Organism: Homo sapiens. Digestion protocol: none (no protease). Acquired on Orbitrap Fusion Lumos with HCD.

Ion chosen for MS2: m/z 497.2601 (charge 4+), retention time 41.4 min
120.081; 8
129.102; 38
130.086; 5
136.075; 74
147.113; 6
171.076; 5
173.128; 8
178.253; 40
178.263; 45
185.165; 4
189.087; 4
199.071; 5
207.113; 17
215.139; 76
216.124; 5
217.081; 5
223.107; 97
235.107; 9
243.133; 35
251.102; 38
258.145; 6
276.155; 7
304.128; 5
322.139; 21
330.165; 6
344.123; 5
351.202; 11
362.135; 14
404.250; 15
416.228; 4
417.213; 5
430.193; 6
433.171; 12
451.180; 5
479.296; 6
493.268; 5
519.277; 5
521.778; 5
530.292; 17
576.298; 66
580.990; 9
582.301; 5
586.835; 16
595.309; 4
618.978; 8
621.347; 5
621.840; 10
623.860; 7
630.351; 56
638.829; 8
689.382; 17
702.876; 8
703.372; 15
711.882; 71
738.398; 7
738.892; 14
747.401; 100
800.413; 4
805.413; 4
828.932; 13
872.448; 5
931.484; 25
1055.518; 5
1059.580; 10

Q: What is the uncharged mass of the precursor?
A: M = (m/z − 1.00728) × 4 = 1985.011 Da.

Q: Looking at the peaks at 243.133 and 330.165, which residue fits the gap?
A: The difference is 87.032, which corresponds to serine (S), residue mass 87.032.

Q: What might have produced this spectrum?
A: LESYAYSLKNQIGDKEK (very strong, 99%)

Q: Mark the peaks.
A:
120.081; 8 [?]
129.102; 38 [y1-H2O]
130.086; 5 [y1-NH3]
136.075; 74 [Y immonium]
147.113; 6 [y1]
171.076; 5 [?]
173.128; 8 [?]
178.253; 40 [?]
178.263; 45 [?]
185.165; 4 [?]
189.087; 4 [internal ES-CO]
199.071; 5 [internal ES-H2O]
207.113; 17 [internal YA-CO]
215.139; 76 [a2]
216.124; 5 [?]
217.081; 5 [internal ES]
223.107; 97 [internal SY-CO]
235.107; 9 [internal YA]
243.133; 35 [b2]
251.102; 38 [internal SY]
258.145; 6 [y2-H2O]
276.155; 7 [y2]
304.128; 5 [internal SYA-H2O]
322.139; 21 [internal SYA]
330.165; 6 [b3]
344.123; 5 [?]
351.202; 11 [?]
362.135; 14 [?]
404.250; 15 [y3]
416.228; 4 [?]
417.213; 5 [?]
430.193; 6 [internal GDKE]
433.171; 12 [?]
451.180; 5 [internal ESYA]
479.296; 6 [?]
493.268; 5 [?]
519.277; 5 [y4]
521.778; 5 [y9-NH3^2]
530.292; 17 [y9^2]
576.298; 66 [y5]
580.990; 9 [?]
582.301; 5 [?]
586.835; 16 [y10^2]
595.309; 4 [?]
618.978; 8 [?]
621.347; 5 [y11-H2O^2]
621.840; 10 [y11-NH3^2]
623.860; 7 [?]
630.351; 56 [y11^2]
638.829; 8 [?]
689.382; 17 [y6]
702.876; 8 [y12-H2O^2]
703.372; 15 [y12-NH3^2]
711.882; 71 [y12^2]
738.398; 7 [y13-H2O^2]
738.892; 14 [y13-NH3^2]
747.401; 100 [y13^2]
800.413; 4 [y7-NH3]
805.413; 4 [?]
828.932; 13 [y14^2]
872.448; 5 [y15^2]
931.484; 25 [y8]
1055.518; 5 [?]
1059.580; 10 [y9]